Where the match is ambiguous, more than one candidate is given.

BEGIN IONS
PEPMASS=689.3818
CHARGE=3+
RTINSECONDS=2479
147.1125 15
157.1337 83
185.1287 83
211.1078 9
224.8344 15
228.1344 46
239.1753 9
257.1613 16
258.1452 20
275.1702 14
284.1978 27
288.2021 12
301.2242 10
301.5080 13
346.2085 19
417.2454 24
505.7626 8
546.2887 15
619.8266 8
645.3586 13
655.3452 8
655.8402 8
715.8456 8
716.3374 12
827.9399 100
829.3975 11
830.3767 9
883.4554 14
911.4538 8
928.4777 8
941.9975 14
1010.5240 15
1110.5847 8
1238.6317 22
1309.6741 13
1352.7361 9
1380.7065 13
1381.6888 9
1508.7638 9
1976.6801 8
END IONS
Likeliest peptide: AIVQPGGSVRDELVVEAAQK, 90%
Modified residues: none
Molecular formula: C89H152N26O30
Intensity explained: 64%
Backbone bonds with an ion: 9 of 19
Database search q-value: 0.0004
Neutral mass: 2065.124 Da
Annotation:
| m/z | ion |
|---|---|
| 147.1125 | y1 |
| 275.1702 | y2 |
| 346.2085 | y3 |
| 417.2454 | y4 |
| 546.2887 | y5 |
| 645.3586 | y6 |
| 827.9399 | y16^2 |
| 185.1287 | b2 |
| 284.1978 | b3 |
| 257.1613 | y2-H2O |
| 258.1452 | y2-NH3 |
| 883.4554 | y17-NH3^2 |
| 157.1337 | a2 |
| 228.1344 | VQ internal |

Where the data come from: The specimen is from Streptomyces peucetius subsp. caesius. Digestion of the proteins employed trypsin. Instrument: Q Exactive HF, HCD.